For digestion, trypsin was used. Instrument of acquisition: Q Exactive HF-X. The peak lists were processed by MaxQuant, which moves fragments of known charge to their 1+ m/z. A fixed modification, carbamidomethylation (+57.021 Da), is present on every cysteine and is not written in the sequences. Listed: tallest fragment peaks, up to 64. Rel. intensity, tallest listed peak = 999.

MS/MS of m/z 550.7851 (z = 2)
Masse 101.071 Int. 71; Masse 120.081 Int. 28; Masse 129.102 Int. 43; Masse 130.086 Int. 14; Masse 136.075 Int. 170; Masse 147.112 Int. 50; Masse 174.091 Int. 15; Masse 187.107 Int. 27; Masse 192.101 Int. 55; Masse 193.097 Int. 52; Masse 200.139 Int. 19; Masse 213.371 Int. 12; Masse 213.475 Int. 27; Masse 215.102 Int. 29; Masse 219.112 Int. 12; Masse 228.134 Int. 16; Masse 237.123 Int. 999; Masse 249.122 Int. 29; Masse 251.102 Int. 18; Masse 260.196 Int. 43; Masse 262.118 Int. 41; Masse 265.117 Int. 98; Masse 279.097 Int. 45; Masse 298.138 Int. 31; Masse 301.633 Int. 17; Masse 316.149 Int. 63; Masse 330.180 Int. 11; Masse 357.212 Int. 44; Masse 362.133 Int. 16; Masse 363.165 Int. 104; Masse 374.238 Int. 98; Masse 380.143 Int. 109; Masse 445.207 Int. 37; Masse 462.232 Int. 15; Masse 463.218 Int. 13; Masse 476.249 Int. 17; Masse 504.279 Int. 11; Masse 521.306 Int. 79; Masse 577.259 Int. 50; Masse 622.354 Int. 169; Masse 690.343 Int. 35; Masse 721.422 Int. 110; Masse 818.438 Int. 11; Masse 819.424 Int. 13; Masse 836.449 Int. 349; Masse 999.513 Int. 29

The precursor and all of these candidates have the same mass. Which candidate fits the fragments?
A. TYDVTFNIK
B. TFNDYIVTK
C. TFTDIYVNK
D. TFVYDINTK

A, i.e. TYDVTFNIK.

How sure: 99%
Peaks accounted for: 120.081 [immonium F], 129.102 [y1-H2O], 130.086 [y1-NH3], 136.075 [immonium Y], 147.112 [y1], 187.107 [internal DV-CO], 200.139 [internal NI-CO], 215.102 [internal DV], 228.134 [internal NI], 237.123 [a2], 249.122 [internal TF], 251.102 [internal YD-CO], 260.196 [y2], 262.118 [internal FN], 265.117 [b2], 279.097 [internal YD], 298.138 [internal DVT-H2O], 316.149 [internal DVT], 357.212 [y3-NH3], 362.133 [b3-H2O], 363.165 [internal TFN], 374.238 [y3], 380.143 [b3], 462.232 [internal VTFN], 463.218 [internal DVTF], 476.249 [internal TFNI], 504.279 [y4-NH3], 521.306 [y4], 622.354 [y5], 721.422 [y6], 818.438 [y7-H2O], 819.424 [y7-NH3], 836.449 [y7], 999.513 [y8]